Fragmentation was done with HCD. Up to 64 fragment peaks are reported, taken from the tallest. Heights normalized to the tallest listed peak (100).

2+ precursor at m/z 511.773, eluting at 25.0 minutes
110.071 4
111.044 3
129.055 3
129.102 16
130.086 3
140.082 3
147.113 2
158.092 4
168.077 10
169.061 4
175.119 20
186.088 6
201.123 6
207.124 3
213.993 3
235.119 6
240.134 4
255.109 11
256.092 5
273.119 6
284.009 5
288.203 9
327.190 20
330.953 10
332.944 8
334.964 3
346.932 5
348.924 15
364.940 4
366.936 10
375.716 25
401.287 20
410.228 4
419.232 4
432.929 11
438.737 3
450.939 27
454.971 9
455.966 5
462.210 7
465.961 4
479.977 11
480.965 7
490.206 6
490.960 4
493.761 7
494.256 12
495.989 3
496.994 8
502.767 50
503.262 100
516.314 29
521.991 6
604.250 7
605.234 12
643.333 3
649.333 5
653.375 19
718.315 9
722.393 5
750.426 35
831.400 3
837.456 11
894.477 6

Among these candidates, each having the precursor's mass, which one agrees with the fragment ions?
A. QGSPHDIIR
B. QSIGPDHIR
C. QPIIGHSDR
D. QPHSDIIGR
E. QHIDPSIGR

Option A, QGSPHDIIR. Ion matches (b and y): 13 for A, 3 for B, 2 for C, 2 for D and 2 for E.

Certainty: 99%
Annotation: y1 = 175.119, y2 = 288.203, y3 = 401.287, y4 = 516.314, y5 = 653.375, y5++ = 327.190, y6 = 750.426, y6++ = 375.716, y7 = 837.456, y7++ = 419.232, y8 = 894.477, b2 = 186.088, b3 = 273.119, y7-H2O++ = 410.228, y8-H2O++ = 438.737, b2-H2O = 168.077, b2-NH3 = 169.061, b3-H2O = 255.109, b3-NH3 = 256.092, b5-NH3 = 490.206, b6-H2O = 604.250, b6-NH3 = 605.234, b7-NH3 = 718.315, b8-NH3 = 831.400, a2 = 158.092, p-H2O++ = 502.767, p-NH3++ = 503.262, internal PH-CO = 207.124, internal PH = 235.119, Imm-H = 110.071